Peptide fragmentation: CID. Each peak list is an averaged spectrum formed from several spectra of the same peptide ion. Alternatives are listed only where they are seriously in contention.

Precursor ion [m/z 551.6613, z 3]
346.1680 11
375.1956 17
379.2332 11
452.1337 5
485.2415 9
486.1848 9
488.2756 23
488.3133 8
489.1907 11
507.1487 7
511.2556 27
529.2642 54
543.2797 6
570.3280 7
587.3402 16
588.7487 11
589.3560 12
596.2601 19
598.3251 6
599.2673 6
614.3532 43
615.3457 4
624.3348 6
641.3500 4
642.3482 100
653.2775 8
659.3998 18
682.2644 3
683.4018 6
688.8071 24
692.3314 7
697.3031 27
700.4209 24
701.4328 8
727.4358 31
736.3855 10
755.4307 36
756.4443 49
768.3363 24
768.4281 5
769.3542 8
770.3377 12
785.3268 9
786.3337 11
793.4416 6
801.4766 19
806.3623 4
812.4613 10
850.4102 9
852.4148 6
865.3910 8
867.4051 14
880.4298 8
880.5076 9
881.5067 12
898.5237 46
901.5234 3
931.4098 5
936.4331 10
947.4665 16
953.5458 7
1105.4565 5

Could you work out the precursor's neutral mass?
It is 1651.962 Da, since (m/z − 1.00728) × 3 gives that value.

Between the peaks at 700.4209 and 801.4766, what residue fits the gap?
The gap is 101.0557, which matches threonine (T), residue mass 101.0477.

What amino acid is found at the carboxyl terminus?
Lysine, symbol K.

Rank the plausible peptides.
RGDVTILPTLVINNK
How sure: 0.99

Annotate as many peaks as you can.
| m/z | ion |
|---|---|
| 375.1956 | y3 |
| 488.2756 | y4 |
| 587.3402 | y5 |
| 700.4209 | y6 |
| 801.4766 | y7 |
| 898.5237 | y8 |
| 529.2642 | b5 |
| 642.3482 | b6 |
| 755.4307 | b7 |
| 953.5458 | b9 |
| 570.3280 | y5-NH3 |
| 683.4018 | y6-NH3 |
| 880.5076 | y8-H2O |
| 881.5067 | y8-NH3 |
| 511.2556 | b5-H2O |
| 624.3348 | b6-H2O |
| 614.3532 | a6 |
| 727.4358 | a7 |
| 701.4328 | y6 isotope |

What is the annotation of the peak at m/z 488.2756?
The m/z 488.2756 peak is y4, meaning the last 4 residues (INNK), charge 1+.